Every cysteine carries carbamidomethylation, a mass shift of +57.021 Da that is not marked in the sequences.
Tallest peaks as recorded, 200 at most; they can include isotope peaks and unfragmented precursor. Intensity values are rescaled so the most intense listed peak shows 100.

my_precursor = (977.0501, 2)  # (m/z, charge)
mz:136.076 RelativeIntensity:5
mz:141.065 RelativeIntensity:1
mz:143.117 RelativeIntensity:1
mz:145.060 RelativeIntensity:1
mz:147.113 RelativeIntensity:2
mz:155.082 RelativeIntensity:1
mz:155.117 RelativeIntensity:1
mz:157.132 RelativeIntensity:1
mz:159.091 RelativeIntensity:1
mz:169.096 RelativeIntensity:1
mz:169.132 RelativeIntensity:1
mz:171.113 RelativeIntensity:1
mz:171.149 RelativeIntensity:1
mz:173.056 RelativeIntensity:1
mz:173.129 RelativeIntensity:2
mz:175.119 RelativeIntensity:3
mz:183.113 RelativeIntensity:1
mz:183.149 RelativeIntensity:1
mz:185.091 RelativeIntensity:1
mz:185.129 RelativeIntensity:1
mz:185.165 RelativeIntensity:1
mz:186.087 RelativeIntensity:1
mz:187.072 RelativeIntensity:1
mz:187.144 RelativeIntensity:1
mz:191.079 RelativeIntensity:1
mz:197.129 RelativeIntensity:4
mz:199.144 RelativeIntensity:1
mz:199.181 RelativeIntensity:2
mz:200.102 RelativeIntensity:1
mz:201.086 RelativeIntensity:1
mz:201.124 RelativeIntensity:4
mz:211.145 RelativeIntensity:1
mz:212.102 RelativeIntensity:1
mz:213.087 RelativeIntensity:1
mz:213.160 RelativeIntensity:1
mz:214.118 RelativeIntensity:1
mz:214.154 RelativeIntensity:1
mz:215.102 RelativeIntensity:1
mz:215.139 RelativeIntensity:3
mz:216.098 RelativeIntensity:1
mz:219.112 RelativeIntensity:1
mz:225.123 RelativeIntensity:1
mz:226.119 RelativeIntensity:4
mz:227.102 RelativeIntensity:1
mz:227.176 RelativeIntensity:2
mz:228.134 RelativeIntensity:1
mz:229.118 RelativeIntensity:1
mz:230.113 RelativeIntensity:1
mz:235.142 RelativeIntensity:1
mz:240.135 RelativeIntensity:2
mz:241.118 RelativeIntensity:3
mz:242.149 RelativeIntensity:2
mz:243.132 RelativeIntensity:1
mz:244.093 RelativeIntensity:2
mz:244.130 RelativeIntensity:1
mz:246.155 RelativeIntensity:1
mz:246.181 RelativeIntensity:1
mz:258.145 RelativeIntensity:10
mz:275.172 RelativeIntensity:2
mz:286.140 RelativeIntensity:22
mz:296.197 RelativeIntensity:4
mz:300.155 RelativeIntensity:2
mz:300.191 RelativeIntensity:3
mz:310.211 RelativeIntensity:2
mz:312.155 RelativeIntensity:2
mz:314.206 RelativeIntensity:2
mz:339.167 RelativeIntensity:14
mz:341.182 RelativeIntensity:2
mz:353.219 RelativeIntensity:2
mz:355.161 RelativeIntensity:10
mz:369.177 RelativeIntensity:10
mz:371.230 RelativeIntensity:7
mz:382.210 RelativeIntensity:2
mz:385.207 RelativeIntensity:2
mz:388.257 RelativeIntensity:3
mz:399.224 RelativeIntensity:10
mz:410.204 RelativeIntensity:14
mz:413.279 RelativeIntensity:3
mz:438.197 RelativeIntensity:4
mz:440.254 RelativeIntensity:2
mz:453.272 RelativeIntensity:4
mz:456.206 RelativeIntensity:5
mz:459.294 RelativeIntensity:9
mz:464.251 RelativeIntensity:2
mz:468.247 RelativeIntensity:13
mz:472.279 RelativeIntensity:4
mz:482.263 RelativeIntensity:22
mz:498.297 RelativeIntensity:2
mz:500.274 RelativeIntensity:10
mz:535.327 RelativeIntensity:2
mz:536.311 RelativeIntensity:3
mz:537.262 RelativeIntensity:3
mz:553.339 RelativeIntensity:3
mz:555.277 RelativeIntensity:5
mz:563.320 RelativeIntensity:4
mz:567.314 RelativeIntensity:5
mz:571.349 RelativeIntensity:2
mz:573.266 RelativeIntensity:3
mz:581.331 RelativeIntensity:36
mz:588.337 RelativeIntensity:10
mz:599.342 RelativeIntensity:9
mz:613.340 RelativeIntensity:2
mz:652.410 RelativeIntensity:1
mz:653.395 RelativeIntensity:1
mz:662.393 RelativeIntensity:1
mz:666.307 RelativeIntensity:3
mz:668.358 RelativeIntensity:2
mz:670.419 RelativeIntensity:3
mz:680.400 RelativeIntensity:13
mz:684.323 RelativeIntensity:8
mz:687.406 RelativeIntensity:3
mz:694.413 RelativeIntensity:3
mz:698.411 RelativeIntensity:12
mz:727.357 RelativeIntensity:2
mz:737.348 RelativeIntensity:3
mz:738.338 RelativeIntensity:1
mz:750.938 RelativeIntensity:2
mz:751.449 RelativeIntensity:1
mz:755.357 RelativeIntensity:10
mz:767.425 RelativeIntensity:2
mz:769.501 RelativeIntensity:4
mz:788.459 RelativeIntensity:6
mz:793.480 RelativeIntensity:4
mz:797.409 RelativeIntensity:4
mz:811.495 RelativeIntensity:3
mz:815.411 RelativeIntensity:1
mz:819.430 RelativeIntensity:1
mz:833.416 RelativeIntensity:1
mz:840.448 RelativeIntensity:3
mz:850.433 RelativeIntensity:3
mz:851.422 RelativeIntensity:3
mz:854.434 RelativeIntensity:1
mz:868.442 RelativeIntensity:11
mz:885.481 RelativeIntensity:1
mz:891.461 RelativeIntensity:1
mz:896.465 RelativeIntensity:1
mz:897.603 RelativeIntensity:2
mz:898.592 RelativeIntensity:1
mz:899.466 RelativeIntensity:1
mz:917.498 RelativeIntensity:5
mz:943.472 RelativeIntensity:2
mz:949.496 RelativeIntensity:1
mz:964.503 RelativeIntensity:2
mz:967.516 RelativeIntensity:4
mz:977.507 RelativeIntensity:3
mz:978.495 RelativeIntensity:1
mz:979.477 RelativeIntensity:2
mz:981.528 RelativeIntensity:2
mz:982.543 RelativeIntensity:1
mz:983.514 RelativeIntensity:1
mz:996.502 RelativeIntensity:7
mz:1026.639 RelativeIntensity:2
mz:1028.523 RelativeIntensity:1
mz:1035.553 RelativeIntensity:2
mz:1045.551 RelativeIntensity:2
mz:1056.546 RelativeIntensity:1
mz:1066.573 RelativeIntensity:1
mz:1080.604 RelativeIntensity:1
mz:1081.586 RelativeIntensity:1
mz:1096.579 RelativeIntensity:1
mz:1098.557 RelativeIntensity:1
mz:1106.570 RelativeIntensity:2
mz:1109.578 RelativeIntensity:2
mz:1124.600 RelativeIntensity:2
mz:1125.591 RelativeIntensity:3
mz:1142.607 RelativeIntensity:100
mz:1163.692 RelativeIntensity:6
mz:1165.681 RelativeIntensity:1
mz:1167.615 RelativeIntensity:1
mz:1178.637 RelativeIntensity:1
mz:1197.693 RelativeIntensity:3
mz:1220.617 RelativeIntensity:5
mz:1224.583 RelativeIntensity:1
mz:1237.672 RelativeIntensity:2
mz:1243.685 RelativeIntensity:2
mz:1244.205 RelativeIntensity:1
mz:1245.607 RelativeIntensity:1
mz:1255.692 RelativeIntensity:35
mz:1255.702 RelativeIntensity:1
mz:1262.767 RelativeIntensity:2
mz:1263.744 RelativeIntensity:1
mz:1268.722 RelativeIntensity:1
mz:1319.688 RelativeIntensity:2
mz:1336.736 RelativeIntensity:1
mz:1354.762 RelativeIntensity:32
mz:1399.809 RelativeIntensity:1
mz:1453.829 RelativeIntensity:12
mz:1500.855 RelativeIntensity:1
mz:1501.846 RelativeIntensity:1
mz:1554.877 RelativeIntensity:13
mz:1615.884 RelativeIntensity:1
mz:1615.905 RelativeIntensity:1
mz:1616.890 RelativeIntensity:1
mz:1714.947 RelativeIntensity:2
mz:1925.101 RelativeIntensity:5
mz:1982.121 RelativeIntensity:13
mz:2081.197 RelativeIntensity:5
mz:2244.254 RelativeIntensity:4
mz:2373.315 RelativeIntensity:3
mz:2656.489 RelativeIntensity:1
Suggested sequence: N[Deamidated]GLLTVVLPQETVEALQK, probability 99%
Matched intensity: 62%
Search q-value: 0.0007
Protein: 3-isopropylmalate dehydratase small subunit (leuD2, A0ABY3YZF8)
Residues the ladder does not order: N1-G2
Labelled peaks: 147.113 y1, 275.172 y2, 388.257 y3, 459.294 y4, 588.337 y5, 687.406 y6, 788.459 y7, 917.498 y8, 1045.551 y9, 1142.607 y10, 1255.692 y11, 1354.762 y12, 1453.829 y13, 1554.877 y14, 173.056 b2, 286.140 b3, 399.224 b4, 500.274 b5, 599.342 b6, 698.411 b7, 811.495 b8, 371.230 y3-17, 1028.523 y9-17, 1124.600 y10-18, 1125.591 y10-17, 1237.672 y11-18, 482.263 b5-18, 581.331 b6-18, 680.400 b7-18, 793.480 b8-18, 145.060 a2, 258.145 a3, 472.279 a5, 571.349 a6, 670.419 a7, 143.117 int GL-28, 157.132 int AL-28, 171.113 int GL, 171.149 int VV-28, 173.129 int TV-28, 183.113 int TV-18, 183.149 int LP-28, 185.129 int AL, 185.165 int VL-28, 187.144 int LT-28, 197.129 int LT-18, 199.144 int VV, 199.181 int LL-28, 201.086 int EA, 201.124 int TV, 211.145 int LP, 213.160 int VL, 214.154 int LQ-28, 215.139 int LT, 226.119 int PQ, 227.176 int LL, 229.118 int VE, 242.149 int LQ, 296.197 int LTV-18, 300.155 int VEA, 300.191 int TVV, 310.211 int VLP, 314.206 int LTV, 355.161 int PQE, 413.279 int LTVV, 468.247 int LPQE, 555.277 int PQETV, 684.323 int PQETVE

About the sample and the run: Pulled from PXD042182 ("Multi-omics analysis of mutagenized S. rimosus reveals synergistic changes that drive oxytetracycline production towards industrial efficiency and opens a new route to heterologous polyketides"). Biological source: Streptomyces rimosus subsp. rimosus. The sample: material: cells. The sample was digested using trypsin. Mass spectrometer used: Q Exactive HF. Where isotope peaks gave a fragment's charge, it was converted to its singly charged m/z.